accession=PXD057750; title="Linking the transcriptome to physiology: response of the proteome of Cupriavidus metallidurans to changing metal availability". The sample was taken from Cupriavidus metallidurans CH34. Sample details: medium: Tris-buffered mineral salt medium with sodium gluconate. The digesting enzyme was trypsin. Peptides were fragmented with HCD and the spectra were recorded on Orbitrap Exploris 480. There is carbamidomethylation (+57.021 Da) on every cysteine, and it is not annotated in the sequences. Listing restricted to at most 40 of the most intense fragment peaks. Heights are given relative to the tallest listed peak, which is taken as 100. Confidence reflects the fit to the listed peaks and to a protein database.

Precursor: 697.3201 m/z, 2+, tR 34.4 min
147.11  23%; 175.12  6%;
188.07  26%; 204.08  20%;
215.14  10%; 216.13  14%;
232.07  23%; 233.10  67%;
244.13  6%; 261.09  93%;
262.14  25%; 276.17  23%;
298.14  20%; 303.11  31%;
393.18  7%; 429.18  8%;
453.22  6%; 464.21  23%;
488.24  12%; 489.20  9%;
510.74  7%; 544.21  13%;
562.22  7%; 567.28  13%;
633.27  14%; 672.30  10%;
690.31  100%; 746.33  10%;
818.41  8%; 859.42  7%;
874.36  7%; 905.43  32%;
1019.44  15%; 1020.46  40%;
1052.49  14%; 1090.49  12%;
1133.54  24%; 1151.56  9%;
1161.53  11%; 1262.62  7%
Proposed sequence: MEIDSKPEAMDK, 0.99
Chemical formula: C57H96N14O22S2
Monoisotopic mass: 1392.6265 Da
Explained intensity: 68%
Bonds covered: 10 of 11
Order not fixed by the main ion series: P7-E8
What each peak is: [(147.11, "y_1+"), (216.13, "SK internal"), (233.10, "a_2+"), (244.13, "y_2-H2O+"), (261.09, "b_2+"), (262.14, "y_2+"), (298.14, "PEA internal"), (393.18, "y_3+"), (429.18, "PEAM internal"), (453.22, "y_8++"), (464.21, "y_4+"), (489.20, "b_4+"), (510.74, "y_9++"), (544.21, "PEAMD internal"), (567.28, "y_10++"), (672.30, "y_6-H2O+"), (690.31, "y_6+"), (818.41, "y_7+"), (905.43, "y_8+"), (1020.46, "y_9+"), (1133.54, "y_10+"), (1262.62, "y_11+")]